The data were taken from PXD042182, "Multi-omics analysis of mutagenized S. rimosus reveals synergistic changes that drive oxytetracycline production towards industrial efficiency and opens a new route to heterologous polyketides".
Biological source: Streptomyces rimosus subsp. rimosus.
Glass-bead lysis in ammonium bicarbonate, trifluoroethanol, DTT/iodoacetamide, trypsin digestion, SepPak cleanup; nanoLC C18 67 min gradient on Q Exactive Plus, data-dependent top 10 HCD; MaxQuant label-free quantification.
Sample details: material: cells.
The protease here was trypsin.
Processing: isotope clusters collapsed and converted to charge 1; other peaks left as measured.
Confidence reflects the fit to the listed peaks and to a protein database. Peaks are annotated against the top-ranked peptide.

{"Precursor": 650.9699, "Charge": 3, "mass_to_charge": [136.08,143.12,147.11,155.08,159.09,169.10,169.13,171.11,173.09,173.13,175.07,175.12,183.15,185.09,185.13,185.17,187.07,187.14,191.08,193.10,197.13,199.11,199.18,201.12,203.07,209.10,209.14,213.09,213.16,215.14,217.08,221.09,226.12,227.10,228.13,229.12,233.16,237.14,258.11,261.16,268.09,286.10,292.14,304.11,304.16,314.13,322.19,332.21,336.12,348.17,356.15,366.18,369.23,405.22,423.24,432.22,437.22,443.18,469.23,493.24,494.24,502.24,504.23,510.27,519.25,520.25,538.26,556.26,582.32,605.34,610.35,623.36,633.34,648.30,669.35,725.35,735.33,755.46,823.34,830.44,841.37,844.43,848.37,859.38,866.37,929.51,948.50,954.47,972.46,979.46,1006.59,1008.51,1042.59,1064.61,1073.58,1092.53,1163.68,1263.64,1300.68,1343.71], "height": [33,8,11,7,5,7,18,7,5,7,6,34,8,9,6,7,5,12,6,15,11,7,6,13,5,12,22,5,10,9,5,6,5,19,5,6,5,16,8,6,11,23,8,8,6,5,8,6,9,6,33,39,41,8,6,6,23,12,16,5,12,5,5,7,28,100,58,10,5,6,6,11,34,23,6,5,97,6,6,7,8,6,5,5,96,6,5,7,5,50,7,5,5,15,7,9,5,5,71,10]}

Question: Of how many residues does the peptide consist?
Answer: Peptide length = 17 residues.

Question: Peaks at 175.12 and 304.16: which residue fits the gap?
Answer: The residue mass of glutamate (E) is 129.04, which matches the gap of 129.04.

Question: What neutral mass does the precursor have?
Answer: 1949.888 Da [(m/z − 1.00728) × 3].

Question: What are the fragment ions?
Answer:
mz,ion
735.33,y6
866.37,y7
538.26,y9-NH3++
979.46,y8
175.12,y1
356.15,PEE internal
519.25,y4
286.10,b3-H2O
648.30,y5
469.23,PEEI internal
443.18,SPEE internal
1092.53,y9
841.37,b8-H2O
304.11,b3
175.07,a2
432.22,y3
304.16,y2
582.32,PEEIL internal
859.38,b8
504.23,b5
203.07,b2
972.46,b9

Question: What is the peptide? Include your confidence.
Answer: DSTLSPEEILMSESQER
Confidence: 99%